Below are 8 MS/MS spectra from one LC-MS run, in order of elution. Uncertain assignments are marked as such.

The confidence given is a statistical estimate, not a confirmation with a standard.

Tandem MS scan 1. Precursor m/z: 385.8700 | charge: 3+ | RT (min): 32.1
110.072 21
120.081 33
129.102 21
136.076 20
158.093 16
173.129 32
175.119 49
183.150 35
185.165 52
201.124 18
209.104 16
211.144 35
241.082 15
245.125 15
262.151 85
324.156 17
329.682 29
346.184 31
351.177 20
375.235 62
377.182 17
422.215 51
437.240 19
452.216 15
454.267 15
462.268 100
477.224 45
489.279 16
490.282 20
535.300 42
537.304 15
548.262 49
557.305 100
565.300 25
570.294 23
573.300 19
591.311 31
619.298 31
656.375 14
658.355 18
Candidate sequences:
1) LPPEQESLSR: 0.90
Modifications: none
Molecular formula: C49H82N14O18
Matched intensity: 46%
Matched peaks: y4 (462.27) | y2 (262.15) | y3 (375.24) | y1 (175.12) | a2 (183.15) | b2 (211.14) | int. SL-CO (173.13) | y5 (591.31) | b5 (565.30) | b4 (437.24) | y5-H2O (573.30) | int. SL (201.12) | int. PPE (324.16) | y1-NH3 (158.09) | int. PPEQ (452.22) | a5 (537.30) | y2-NH3 (245.13)

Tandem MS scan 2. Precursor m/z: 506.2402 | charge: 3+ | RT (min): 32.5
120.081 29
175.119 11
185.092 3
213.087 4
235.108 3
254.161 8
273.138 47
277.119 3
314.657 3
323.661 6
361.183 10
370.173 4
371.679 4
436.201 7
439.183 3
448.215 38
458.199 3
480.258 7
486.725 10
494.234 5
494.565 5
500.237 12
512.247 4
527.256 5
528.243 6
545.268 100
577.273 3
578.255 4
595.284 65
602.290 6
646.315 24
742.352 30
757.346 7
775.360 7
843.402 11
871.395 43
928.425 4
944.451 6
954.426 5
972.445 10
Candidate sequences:
1) RPPEDFETPSGER: 0.99
Modifications: none
Molecular formula: C64H97N19O24
Matched intensity: 93%
Matched peaks: y5 (545.27) | b5 (595.28) | y5(2+) (273.14) | b7 (871.40) | y4 (448.22) | b6 (742.35) | Imm-F (120.08) | y6 (646.32) | prec-H2O(3+) (500.24) | a7 (843.40) | y1 (175.12) | b8(2+) (486.73) | b8 (972.45) | y3 (361.18) | b2 (254.16) | b4 (480.26) | b7(2+) (436.20) | y7-H2O (757.35) | y7 (775.36) | a8 (944.45) | y6(2+) (323.66) | y5-NH3 (528.24) | b8-H2O (954.43) | y5-H2O (527.26) | b5-NH3 (578.26) | b6(2+) (371.68) | int. PS (185.09) | int. PPED (439.18) | int. FE (277.12) | b5-H2O (577.27) | y6-H2O(2+) (314.66)

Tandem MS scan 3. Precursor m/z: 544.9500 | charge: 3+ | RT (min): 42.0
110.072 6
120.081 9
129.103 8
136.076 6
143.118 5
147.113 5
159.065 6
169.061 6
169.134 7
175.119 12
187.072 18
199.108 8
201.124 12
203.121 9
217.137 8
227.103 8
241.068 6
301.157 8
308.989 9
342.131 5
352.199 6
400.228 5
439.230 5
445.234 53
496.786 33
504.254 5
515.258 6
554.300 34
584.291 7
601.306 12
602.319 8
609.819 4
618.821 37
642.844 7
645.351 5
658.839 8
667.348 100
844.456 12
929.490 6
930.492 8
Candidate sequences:
1) EGLPEDGTLYRINR: 0.90
Modifications: none
Molecular formula: C70H113N21O24
Matched intensity: 64%
Matched peaks: y11(2+) (667.35) | y11(3+) (445.23) | y10(2+) (618.82) | y9(2+) (554.30) | y8(2+) (496.79) | b2 (187.07) | y1 (175.12) | y11-NH3(2+) (658.84) | int. PE-CO (199.11) | int. PE (227.10) | Imm-Y (136.08) | b2-H2O (169.06) | int. PED (342.13) | y10-H2O(2+) (609.82)

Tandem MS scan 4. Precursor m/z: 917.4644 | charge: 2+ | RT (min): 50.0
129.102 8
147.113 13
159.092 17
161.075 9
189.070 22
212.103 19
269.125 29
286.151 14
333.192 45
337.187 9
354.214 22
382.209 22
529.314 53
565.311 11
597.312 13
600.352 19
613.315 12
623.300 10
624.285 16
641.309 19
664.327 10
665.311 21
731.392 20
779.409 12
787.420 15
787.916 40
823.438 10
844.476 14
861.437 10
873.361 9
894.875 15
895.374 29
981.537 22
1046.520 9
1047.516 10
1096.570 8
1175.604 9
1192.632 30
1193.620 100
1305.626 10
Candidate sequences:
1) GMAPNGLPN(deam)HIMAPVWK: 0.99
Modifications: deamidation on N9
Molecular formula: C83H128N22O21S2
Matched intensity: 72%
Matched peaks: y10 (1193.62) | y4 (529.31) | y2 (333.19) | y14(2+) (787.92) | int. PNG (269.13) | int. PNGL (382.21) | y8 (981.54) | b2 (189.07) | int. PN(deam)HIMA (665.31) | y6 (731.39) | int. PN (212.10) | b7 (641.31) | y5 (600.35) | Imm-W (159.09) | b7-NH3 (624.29) | y7 (844.48) | y10(2+) (597.31) | y1 (147.11) | a7 (613.32) | b7-H2O (623.30) | y15(2+) (823.44) | a2 (161.08) | y9 (1096.57) | y1-H2O (129.10)

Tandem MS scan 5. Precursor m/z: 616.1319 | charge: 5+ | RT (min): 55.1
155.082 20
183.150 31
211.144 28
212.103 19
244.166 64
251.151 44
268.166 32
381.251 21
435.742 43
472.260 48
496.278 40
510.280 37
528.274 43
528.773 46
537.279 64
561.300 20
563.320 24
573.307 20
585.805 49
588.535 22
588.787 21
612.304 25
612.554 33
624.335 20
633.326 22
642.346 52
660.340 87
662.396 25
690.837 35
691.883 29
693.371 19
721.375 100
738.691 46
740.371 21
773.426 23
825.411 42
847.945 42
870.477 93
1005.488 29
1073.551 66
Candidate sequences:
1) RPQQPNPPSAPLVPGLLDQSNPLSTPMPK: 0.90
Modifications: none
Molecular formula: C136H222N38O41S
Matched intensity: 74%
Matched peaks: b6 (721.38) | y8 (870.48) | y6 (660.34) | b10 (1073.55) | b10(2+) (537.28) | y2 (244.17) | b12(2+) (642.35) | b11(2+) (585.81) | y4 (472.26) | b10-H2O(2+) iso1 (528.77) | b10-H2O(2+) (528.27) | y8(2+) (435.74) | y16(2+) (847.95) | int. PGLLD (496.28) | b4 (510.28) | int. PGL (268.17) | int. PL-CO (183.15) | b13(2+) (691.88) | int. PL (211.14) | int. PPSAPL (563.32) | y7 (773.43) | int. APLV (381.25) | int. PGLLDQ (624.34) | y5 (573.31) | int. PG (155.08) | int. PN (212.10)

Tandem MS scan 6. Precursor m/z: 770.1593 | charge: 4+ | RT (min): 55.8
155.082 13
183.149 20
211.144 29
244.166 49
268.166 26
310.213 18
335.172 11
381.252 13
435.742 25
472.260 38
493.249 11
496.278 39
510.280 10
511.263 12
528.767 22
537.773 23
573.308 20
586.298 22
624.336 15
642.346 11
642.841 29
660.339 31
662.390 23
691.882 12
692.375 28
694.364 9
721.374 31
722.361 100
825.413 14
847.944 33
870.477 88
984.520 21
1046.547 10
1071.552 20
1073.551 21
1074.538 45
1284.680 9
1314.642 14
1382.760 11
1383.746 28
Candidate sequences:
1) RPQQPN(deam)PPSAPLVPGLLDQSNPLSTPMPK: 0.55
2) RPQ(deam)QPNPPSAPLVPGLLDQSNPLSTPMPK: 0.20
3) RPQQ(deam)PNPPSAPLVPGLLDQSNPLSTPMPK: 0.20
Matched peaks for the leading candidate: b6 (722.36) | y8 (870.48) | y2 (244.17) | b10 (1074.54) | int. PGLLD (496.28) | y4 (472.26) | y16(2+) (847.94) | y6 (660.34) | b12(2+) (642.84) | int. PL (211.14) | b13 (1383.75) | b13(2+) (692.38) | int. PGL (268.17) | y8(2+) (435.74) | b10(2+) (537.77) | b11(2+) (586.30) | b10-H2O(2+) (528.77) | y9 (984.52) | int. PL-CO (183.15) | y5 (573.31) | y10 (1071.55) | int. PLV (310.21) | int. PGLLDQ (624.34) | y12 (1314.64) | int. PG (155.08) | int. APLV (381.25) | b4-NH3 (493.25) | b4 (510.28) | a10 (1046.55) | a6 (694.36) | b12 (1284.68)

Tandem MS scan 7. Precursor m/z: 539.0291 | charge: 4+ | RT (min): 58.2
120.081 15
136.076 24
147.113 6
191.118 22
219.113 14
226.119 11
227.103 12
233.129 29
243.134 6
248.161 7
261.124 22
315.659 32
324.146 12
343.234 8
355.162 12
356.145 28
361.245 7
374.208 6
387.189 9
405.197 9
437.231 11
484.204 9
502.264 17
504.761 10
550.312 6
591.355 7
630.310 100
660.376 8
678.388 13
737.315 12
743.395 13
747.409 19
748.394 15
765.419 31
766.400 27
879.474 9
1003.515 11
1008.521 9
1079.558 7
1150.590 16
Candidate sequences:
1) WHLLSELEAAPYLPQEEK: 0.99
Modifications: none
Molecular formula: C100H149N23O30
Matched intensity: 62%
Matched peaks: y5 (630.31) | y5(2+) (315.66) | int. PY-CO (233.13) | Imm-Y (136.08) | int. PY (261.12) | y8(2+) (502.26) | b10 (1150.59) | y6 (743.40) | b2 (324.15) | int. PQE (355.16) | b3 (437.23) | int. PQ (226.12) | y8 (1003.52) | b8(2+) (504.76) | b7 (879.47) | y3 (405.20) | y3-H2O (387.19) | int. PQEE (484.20) | b8 (1008.52) | b9 (1079.56) | y1 (147.11) | int. EL (243.13) | b4 (550.31) | int. PYL (374.21)

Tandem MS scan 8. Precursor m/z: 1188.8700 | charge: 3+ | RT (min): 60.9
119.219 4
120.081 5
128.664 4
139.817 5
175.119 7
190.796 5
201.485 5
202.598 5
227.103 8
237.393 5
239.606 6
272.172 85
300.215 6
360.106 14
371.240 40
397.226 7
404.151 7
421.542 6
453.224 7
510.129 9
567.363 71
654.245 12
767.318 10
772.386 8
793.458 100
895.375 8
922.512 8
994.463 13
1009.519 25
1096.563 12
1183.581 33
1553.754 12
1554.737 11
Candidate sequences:
1) DEDFFLQVEAEDVEESEGPSESSSEPEPVVPR: 0.90
Modifications: none
Molecular formula: C152H226N36O63
Matched intensity: 84%
Matched peaks: y7 (793.46) | y2 (272.17) | y5 (567.36) | y3 (371.24) | y11 (1183.58) | y9 (1009.52) | b3 (360.11) | b8 (994.46) | b5 (654.25) | y15 (1553.75) | y10 (1096.56) | b6 (767.32) | b7 (895.38) | int. EP (227.10) | y8 (922.51) | y1 (175.12) | y7(2+) (397.23) | Imm-F (120.08)

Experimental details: organism=Homo sapiens. The peptides come from proteins digested with trypsin. Tandem mass spectra were obtained by HCD.